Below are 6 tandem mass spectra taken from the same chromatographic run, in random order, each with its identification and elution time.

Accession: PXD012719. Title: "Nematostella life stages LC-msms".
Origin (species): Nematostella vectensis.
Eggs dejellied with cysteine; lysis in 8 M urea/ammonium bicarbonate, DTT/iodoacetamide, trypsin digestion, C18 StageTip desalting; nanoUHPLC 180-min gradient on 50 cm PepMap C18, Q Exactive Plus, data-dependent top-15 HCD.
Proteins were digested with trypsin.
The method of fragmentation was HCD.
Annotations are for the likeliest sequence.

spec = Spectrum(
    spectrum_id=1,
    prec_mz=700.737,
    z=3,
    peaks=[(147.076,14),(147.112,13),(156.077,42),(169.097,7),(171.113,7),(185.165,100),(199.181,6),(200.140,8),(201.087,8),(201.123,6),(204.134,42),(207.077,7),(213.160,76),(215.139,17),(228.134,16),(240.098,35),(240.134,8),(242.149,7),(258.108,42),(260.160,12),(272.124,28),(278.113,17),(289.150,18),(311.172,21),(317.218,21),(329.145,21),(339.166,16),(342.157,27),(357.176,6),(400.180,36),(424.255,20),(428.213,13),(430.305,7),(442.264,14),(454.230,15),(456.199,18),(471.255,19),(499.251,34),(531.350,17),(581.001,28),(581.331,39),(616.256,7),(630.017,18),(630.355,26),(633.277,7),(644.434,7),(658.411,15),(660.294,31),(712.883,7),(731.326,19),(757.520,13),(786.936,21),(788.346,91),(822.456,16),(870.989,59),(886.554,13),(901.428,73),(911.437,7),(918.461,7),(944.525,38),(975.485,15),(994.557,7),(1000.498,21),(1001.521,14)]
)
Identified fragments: 147.112 -> y1 | 204.134 -> y2 | 317.218 -> y3 | 430.305 -> y4 | 531.350 -> y5 | 644.434 -> y6 | 757.520 -> y7 | 886.554 -> y8 | 822.456 -> y15(2+) | 870.989 -> y16(2+) | 944.525 -> y17(2+) | 630.017 -> y17(3+) | 213.160 -> b2 | 185.165 -> a2 | 240.134 -> int(PAA) | 630.355 -> y17(3+) iso1
Matches:
1. IVFPAAKDEDKELITIIGK (99%)
Eluted at 96.6 min

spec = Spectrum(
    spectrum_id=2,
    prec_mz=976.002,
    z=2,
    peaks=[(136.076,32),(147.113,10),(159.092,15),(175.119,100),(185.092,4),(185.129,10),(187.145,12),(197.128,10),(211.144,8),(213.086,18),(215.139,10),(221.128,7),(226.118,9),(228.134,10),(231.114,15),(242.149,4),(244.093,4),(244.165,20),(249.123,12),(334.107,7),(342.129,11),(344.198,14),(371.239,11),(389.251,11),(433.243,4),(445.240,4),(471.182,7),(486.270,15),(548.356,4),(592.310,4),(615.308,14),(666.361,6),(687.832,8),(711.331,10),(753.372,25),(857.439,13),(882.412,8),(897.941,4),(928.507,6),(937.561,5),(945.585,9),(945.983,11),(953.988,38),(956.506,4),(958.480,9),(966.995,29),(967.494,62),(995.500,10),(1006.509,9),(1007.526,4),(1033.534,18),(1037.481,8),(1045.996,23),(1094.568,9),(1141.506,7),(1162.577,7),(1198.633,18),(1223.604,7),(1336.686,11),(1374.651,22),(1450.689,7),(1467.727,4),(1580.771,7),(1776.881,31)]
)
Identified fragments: 175.119 -> y1 | 753.372 -> y6 | 882.412 -> y7 | 995.500 -> y8 | 1094.568 -> y9 | 1223.604 -> y10 | 1336.686 -> y11 | 1580.771 -> y13 | 215.139 -> b2 | 371.239 -> b3 | 486.270 -> b4 | 615.308 -> b5 | 857.439 -> b7 | 956.506 -> b8 | 1198.633 -> b10 | 1776.881 -> b15 | 197.128 -> b2-H2O | 187.145 -> a2 | 928.507 -> a8 | 966.995 -> precursor-H2O(2+) | 967.494 -> precursor-NH3(2+)
Matches:
1. TLRDELEVIEGMKFDR (99%)
Eluted at 104.9 min

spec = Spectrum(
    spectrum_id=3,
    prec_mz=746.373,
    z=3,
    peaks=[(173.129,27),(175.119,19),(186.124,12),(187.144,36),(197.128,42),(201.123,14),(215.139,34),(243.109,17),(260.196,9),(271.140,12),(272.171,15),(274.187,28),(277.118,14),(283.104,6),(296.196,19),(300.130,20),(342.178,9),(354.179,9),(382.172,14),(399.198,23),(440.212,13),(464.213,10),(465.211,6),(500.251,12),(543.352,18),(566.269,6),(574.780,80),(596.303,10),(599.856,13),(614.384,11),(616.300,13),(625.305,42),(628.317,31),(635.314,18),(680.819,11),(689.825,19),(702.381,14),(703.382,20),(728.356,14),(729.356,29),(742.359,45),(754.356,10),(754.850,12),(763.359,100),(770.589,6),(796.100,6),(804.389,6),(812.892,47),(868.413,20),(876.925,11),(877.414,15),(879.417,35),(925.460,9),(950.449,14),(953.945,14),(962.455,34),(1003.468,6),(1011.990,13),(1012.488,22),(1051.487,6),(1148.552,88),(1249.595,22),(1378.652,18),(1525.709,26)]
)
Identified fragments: 175.119 -> y1 | 272.171 -> y2 | 500.251 -> y4 | 628.317 -> y6 | 742.359 -> y7 | 879.417 -> y8 | 440.212 -> y8(2+) | 950.449 -> y9 | 1148.552 -> y11 | 574.780 -> y11(2+) | 1249.595 -> y12 | 625.305 -> y12(2+) | 1378.652 -> y13 | 689.825 -> y13(2+) | 1525.709 -> y14 | 763.359 -> y14(2+) | 812.892 -> y15(2+) | 876.925 -> y16(2+) | 962.455 -> y18(2+) | 1011.990 -> y19(2+) | 215.139 -> b2 | 566.269 -> y11-NH3(2+) | 616.300 -> y12-H2O(2+) | 680.819 -> y13-H2O(2+) | 754.356 -> y14-H2O(2+) | 754.850 -> y14-NH3(2+) | 868.413 -> y16-NH3(2+) | 953.945 -> y18-NH3(2+) | 1003.468 -> y19-NH3(2+) | 197.128 -> b2-H2O | 296.196 -> b3-H2O | 596.303 -> b6-NH3 | 187.144 -> a2 | 173.129 -> int(TV-CO) | 201.123 -> int(TV) | 243.109 -> int(NQ) | 271.140 -> int(VGN) | 277.118 -> int(FE) | 300.130 -> int(GNQ) | 342.178 -> int(NQV) | 399.198 -> int(VGNQ) | 1012.488 -> y19(2+) iso1
Matches:
1. ITVGNQVFETPTAHNGANNPR (99%)
Eluted at 65.4 min

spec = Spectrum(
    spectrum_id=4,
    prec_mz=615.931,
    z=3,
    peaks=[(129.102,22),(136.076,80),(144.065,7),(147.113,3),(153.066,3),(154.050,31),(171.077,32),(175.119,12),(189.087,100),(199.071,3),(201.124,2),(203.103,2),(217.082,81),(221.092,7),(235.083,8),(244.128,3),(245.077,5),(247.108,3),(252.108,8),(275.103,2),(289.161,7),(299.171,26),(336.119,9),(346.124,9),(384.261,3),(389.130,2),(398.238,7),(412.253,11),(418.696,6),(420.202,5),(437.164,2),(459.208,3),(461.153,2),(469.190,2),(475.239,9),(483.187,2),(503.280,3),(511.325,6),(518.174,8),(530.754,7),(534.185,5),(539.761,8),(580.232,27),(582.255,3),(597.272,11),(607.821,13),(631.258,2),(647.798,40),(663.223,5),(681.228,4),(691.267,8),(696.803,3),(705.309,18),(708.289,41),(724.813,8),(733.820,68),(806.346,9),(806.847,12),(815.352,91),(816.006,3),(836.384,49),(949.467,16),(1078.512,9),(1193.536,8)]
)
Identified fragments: 175.119 -> y1 | 289.161 -> y2 | 420.202 -> y3 | 580.232 -> y4 | 708.289 -> y5 | 836.384 -> y6 | 418.696 -> y6(2+) | 949.467 -> y7 | 475.239 -> y7(2+) | 1078.512 -> y8 | 539.761 -> y8(2+) | 1193.536 -> y9 | 597.272 -> y9(2+) | 647.798 -> y10(2+) | 705.309 -> y11(2+) | 733.820 -> y12(2+) | 815.352 -> y13(2+) | 217.082 -> b2 | 437.164 -> b4 | 691.267 -> y5-NH3 | 530.754 -> y8-H2O(2+) | 696.803 -> y11-NH3(2+) | 724.813 -> y12-H2O(2+) | 806.346 -> y13-H2O(2+) | 199.071 -> b2-H2O | 534.185 -> b5-H2O | 189.087 -> a2 | 221.092 -> int(YG) | 245.077 -> int(DE) | 336.119 -> int(YGD) | 346.124 -> int(TDE) | 389.130 -> int(GDTD) | 459.208 -> int(TDEI) | 461.153 -> int(DTDE) | 136.076 -> imm Y | 806.847 -> y13-H2O(2+) iso1
Matches:
1. SEYGDTDEIKQC(cam)MNR (99%)
Eluted at 56.9 min

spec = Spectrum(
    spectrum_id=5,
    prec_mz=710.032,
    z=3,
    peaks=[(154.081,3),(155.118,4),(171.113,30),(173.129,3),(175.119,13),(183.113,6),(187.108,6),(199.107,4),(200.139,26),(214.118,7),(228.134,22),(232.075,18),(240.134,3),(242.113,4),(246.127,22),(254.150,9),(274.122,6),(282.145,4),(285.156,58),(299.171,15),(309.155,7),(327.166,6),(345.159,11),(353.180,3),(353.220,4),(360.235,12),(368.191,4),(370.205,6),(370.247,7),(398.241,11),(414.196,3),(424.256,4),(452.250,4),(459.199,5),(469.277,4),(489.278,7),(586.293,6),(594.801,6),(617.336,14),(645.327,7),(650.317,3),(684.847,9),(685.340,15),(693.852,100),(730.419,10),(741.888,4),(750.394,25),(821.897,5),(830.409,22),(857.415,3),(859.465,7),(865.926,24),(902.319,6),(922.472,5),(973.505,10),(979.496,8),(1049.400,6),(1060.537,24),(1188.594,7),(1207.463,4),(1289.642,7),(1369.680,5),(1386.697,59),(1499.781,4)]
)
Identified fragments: 175.119 -> y1 | 360.235 -> y3 | 489.278 -> y4 | 617.336 -> y5 | 730.419 -> y6 | 859.465 -> y7 | 973.505 -> y8 | 1060.537 -> y9 | 1188.594 -> y10 | 594.801 -> y10(2+) | 1289.642 -> y11 | 645.327 -> y11(2+) | 1386.697 -> y12 | 693.852 -> y12(2+) | 1499.781 -> y13 | 750.394 -> y13(2+) | 830.409 -> y14(2+) | 865.926 -> y15(2+) | 922.472 -> y16(2+) | 979.496 -> y17(2+) | 171.113 -> b2 | 285.156 -> b3 | 398.241 -> b4 | 469.277 -> b5 | 586.293 -> y10-NH3(2+) | 1369.680 -> y12-NH3 | 684.847 -> y12-H2O(2+) | 685.340 -> y12-NH3(2+) | 741.888 -> y13-NH3(2+) | 821.897 -> y14-NH3(2+) | 857.415 -> y15-NH3(2+) | 452.250 -> b5-NH3 | 370.247 -> a4 | 199.107 -> int(PT) | 200.139 -> int(NL-CO) | 214.118 -> int(VN) | 228.134 -> int(NL) | 232.075 -> int(AC(cam)) | 246.127 -> int(C(cam)L-CO) | 274.122 -> int(C(cam)L) | 299.171 -> int(NLA) | 309.155 -> int(PTQ-H2O) | 327.166 -> int(PTQ) | 345.159 -> int(LAC(cam)) | 414.196 -> int(PTQS) | 459.199 -> int(NLAC(cam))
Matches:
1. AVNLAC(cam)LPTQSNEIQEGKR (99%)
Eluted at 69.6 min

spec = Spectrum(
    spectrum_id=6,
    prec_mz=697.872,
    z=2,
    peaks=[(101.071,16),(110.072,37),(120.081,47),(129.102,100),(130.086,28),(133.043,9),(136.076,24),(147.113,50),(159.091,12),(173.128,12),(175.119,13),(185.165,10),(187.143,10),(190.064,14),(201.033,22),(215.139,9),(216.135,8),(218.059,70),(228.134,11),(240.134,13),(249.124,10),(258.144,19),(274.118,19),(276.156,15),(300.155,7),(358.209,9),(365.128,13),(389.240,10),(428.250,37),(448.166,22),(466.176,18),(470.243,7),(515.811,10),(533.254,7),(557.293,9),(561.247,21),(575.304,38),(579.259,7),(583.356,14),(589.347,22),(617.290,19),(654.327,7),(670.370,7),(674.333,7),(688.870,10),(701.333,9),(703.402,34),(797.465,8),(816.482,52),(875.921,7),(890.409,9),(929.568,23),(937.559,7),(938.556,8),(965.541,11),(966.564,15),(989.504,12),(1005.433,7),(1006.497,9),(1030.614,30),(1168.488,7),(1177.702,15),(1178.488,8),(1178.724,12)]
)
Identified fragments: 147.113 -> y1 | 276.156 -> y2 | 389.240 -> y3 | 575.304 -> y5 | 703.402 -> y6 | 816.482 -> y7 | 929.568 -> y8 | 1030.614 -> y9 | 515.811 -> y9(2+) | 589.347 -> y10(2+) | 218.059 -> b2 | 365.128 -> b3 | 466.176 -> b4 | 579.259 -> b5 | 1006.497 -> b9 | 129.102 -> y1-H2O | 130.086 -> y1-NH3 | 258.144 -> y2-H2O | 557.293 -> y5-H2O | 448.166 -> b4-H2O | 561.247 -> b5-H2O | 674.333 -> b6-H2O | 190.064 -> a2 | 688.870 -> precursor-H2O(2+) | 187.143 -> int(TI-CO) | 215.139 -> int(TI) | 249.124 -> int(FT) | 300.155 -> int(GEI) | 428.250 -> int(IKGE) | 120.081 -> imm F | 133.043 -> imm C(cam)
Matches:
1. GC(cam)FTIIKGEIEK (99%)
Apparently also in the isolation window: INYDC(cam)LPEESR [z=2] - 175.119 -> y1 | 228.134 -> b2 | 617.290 -> y5 | 890.409 -> y7 | 1005.433 -> b8 | 1168.488 -> y9
Eluted at 66.7 min